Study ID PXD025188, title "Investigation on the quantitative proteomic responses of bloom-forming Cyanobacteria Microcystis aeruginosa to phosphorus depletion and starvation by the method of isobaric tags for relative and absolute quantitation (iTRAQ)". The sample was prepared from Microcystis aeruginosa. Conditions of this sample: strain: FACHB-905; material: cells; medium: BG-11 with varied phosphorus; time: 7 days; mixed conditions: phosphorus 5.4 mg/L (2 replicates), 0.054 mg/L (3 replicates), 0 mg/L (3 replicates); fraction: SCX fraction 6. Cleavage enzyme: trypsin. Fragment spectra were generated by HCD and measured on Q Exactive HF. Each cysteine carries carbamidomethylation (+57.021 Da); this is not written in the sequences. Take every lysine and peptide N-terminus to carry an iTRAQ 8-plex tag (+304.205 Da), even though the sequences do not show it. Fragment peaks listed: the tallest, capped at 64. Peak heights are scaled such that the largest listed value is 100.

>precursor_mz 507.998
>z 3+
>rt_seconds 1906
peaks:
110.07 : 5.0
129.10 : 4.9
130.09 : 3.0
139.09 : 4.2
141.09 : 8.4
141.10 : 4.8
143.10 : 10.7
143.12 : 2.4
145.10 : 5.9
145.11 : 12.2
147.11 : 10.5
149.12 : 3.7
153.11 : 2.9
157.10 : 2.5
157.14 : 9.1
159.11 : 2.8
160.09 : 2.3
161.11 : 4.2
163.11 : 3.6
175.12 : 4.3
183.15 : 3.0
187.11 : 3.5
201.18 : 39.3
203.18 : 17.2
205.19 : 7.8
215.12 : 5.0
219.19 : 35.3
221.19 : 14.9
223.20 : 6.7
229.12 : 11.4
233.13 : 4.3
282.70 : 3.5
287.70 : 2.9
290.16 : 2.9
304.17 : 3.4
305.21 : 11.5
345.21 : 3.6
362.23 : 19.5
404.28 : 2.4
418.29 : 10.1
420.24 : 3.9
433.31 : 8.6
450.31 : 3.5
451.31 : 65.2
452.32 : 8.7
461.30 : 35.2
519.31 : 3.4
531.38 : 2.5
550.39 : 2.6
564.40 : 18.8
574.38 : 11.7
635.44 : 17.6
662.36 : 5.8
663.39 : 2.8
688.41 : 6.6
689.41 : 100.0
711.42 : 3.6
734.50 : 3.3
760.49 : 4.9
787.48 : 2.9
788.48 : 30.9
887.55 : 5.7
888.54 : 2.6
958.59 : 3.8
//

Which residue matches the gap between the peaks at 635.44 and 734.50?
Subtraction gives 99.06, which matches the residue mass of valine (V) (99.07).

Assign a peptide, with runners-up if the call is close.
1) GVLN[+0.9840]VVAIK, probability 99%

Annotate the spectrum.
229.12 is internal LN[+0.9840]; 282.70 is y2^2+; 305.21 is cleaved tag; 362.23 is b1; 433.31 is a2; 451.31 is y1; 461.30 is b2; 564.40 is y2; 574.38 is b3; 635.44 is y3; 689.41 is b4; 734.50 is y4; 760.49 is a5; 788.48 is b5; 887.55 is b6; 958.59 is b7

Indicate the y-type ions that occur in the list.
y1, y2, y3 and y4.

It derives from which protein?
Chaperonin GroEL (groEL2, B0JMZ9), residues 267 to 275.

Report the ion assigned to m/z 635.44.
The peak at m/z 635.44 is y3: the last 3 residues (AIK), charge 1+.